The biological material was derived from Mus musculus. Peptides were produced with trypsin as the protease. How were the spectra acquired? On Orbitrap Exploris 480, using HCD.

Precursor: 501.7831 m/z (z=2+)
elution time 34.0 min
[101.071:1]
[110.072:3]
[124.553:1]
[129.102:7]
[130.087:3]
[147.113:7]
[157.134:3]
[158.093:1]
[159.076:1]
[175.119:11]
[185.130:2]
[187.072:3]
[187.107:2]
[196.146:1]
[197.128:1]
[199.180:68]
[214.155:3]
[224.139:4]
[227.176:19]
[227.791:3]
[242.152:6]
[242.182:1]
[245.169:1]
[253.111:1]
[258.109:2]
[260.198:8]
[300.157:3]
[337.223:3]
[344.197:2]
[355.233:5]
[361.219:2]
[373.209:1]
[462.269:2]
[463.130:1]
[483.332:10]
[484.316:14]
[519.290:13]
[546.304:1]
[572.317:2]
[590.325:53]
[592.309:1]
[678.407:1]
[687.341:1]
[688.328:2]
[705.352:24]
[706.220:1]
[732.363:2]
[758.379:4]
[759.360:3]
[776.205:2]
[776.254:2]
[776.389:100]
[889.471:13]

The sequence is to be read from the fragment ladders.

The precursor has m/z 501.7831 and charge 2+, which gives a neutral mass of 1001.552 Da.

y ladder (C-terminus first), start = water + proton (19.018):
y1 175.119: +156.101 = R
y3 361.219: +186.100 = a gap that fits S + V (order open)
y4 462.269: +101.050 = T
y5 519.290: +57.021 = G
y6 590.325: +71.035 = A
y7 705.352: +115.027 = D
y8 776.389: +71.037 = A
y9 889.471: +113.082 = L/I
Last y ion to MH+: 113.09 = L/I

These steps get as far as LLADAGT[186.100 Da]R, leaving the gaps open. Read L as L or I.

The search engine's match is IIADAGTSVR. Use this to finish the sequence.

SV weighs 186.100, for the gap of 186.100.
The whole peptide comes to 1001.551 Da, against 1001.552 measured.

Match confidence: very high, 99%
Matched peaks: 175.119 (y1 +R), 361.219 (y3 +SV), 462.269 (y4 +T), 519.290 (y5 +G), 590.325 (y6 +A), 705.352 (y7 +D), 776.389 (y8 +A), 889.471 (y9 +I), 227.176 (b2 +II), 158.093 (y1-NH3), 344.197 (y3-NH3), 572.317 (y6-H2O), 687.341 (y7-H2O), 688.328 (y7-NH3), 758.379 (y8-H2O), 759.360 (y8-NH3), 199.180 (a2), 157.134 (internal IA-CO), 159.076 (internal GT), 185.130 (internal IA), 187.072 (internal AD), 187.107 (internal SV), 258.109 (internal ADA), 300.157 (internal IAD)